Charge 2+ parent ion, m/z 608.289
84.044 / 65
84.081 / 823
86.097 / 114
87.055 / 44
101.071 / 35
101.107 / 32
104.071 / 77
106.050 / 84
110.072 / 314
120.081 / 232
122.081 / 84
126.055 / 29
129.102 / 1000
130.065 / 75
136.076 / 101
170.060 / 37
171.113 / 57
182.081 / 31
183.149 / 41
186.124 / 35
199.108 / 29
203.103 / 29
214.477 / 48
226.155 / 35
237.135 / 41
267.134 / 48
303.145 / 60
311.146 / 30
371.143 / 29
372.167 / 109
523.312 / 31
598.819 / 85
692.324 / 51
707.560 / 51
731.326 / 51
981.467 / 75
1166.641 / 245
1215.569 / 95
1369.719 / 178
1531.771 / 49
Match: YAHIYHQHF
How sure: 95%
Formula: C59H74N16O13
Calculated mass: 1214.5621 Da
Bond coverage: 4 of 8
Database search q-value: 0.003
Order not fixed by the main ion series: Y1-A2, Y5-Q7, H8-F9
Peak assignments:
* 84.044 = imm. Q-NH3
* 86.097 = imm. L/I
* 101.071 = imm. Q
* 110.072 = imm. H
* 120.081 = imm. F
* 136.076 = imm. Y
* 303.145 = y2
* 372.167 = b3
* 731.326 = y5
* 981.467 = y7
* 1215.569 = precursor

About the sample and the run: The study's record names Homo sapiens and Human immunodeficiency virus 1. Sample conditions: strain: CD4.221-C*12:02; material: B lymphoblastoid cells; treatment: HIV-1 NL4-3 PolV472A infection; genotype: virus Pol V472A mutant; time: 3 days post infection; extract: HLA class I peptides (W6/32 immunoprecipitation); fraction: odd fraction pool. The peptides were measured without protease digestion. Mass spectrometer used: Q Exactive HF.